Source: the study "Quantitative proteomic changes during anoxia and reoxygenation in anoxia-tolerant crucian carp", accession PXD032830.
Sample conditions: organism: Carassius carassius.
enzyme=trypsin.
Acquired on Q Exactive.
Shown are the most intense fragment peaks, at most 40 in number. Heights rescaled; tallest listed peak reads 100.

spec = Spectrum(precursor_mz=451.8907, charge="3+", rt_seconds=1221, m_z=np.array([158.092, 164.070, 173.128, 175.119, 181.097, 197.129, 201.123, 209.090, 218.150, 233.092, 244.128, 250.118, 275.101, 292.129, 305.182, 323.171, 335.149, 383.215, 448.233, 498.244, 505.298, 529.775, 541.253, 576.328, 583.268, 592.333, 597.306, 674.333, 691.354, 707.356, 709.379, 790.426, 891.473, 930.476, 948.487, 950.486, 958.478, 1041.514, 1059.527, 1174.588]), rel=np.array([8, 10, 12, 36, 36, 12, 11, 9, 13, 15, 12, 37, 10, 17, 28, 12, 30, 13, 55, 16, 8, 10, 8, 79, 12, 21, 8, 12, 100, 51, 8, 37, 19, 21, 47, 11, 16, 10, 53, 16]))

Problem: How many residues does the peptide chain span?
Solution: It has 11 residues.

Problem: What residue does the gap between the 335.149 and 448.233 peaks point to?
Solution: The difference is 113.084, which corresponds to leucine or isoleucine (L/I), residue mass 113.084.

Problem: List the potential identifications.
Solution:
1) NYQGTVDKLC(cam)R, 0.99

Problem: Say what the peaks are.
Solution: 691.354: y5 | 576.328: y4 | 448.233: y3 | 1059.527: y9-NH3 | 948.487: y8 | 790.426: y6 | 250.118: a2 | 175.119: y1 | 335.149: y2 | 930.476: y8-H2O | 891.473: y7 | 244.128: int DK | 173.128: int TV-CO | 674.333: y5-NH3 | 201.123: int TV | 529.775: y9-H2O^2 | 158.092: y1-NH3
Likely interfering peptide: YQLDKDSSISAK, charge 3, m/z 452.23; its peaks: 218.150: y2 | 292.129: b2 | 305.182: y3 | 505.298: y5 | 592.333: y6 | 707.356: y7